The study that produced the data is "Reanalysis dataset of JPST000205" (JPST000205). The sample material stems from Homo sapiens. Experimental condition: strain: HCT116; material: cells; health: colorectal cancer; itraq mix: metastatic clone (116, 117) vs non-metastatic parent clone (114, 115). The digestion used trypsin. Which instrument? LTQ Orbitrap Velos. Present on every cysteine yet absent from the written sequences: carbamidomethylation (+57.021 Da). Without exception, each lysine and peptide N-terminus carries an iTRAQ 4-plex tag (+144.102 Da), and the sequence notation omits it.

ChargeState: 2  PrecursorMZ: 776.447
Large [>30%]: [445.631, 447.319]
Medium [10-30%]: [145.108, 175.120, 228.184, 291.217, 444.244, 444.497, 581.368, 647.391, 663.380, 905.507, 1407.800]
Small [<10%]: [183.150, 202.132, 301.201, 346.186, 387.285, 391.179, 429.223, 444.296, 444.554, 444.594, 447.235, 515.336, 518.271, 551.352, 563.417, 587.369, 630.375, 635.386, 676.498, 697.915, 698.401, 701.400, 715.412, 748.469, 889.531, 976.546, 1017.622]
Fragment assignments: y2 = 447.319, y1 = 175.120, whole tag = 145.108, y7²⁺ = 581.368, b3 = 663.380, b5 = 905.507, b2 = 391.179, y6 = 889.531, a3 = 635.386, b6 = 976.546, int. KLE = 515.336, y4-NH3 = 630.375
Best candidate: MDKLEAEKR
Est. probability: 0.99
Chemical formula: C58[13C]9H118N17[15N]3O19S | Measured neutral mass: 1550.879 Da | Residues the ladder does not order: M1-D2, L4-E5